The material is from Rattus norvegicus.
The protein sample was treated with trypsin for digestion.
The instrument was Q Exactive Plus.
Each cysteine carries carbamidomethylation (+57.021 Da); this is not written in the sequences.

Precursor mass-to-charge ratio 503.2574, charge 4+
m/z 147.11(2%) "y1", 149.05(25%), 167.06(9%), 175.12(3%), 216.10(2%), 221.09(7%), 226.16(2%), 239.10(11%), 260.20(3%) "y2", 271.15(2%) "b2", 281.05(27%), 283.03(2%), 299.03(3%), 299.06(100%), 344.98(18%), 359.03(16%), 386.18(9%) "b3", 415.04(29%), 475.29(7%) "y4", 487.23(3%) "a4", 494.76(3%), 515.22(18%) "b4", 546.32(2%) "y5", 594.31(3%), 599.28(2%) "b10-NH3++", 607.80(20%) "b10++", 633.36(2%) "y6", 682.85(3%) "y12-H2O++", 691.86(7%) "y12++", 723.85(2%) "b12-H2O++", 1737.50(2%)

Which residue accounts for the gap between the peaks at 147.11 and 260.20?
The step is 113.09; leucine or isoleucine (L/I) has residue mass 113.08 and matches it.

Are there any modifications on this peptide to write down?
The answer is no.

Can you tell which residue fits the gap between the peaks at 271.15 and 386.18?
Peak-to-peak difference 115.03; matches aspartate (D), residue mass 115.03.

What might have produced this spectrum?
NRDELGFRPEYSASQLK [99%]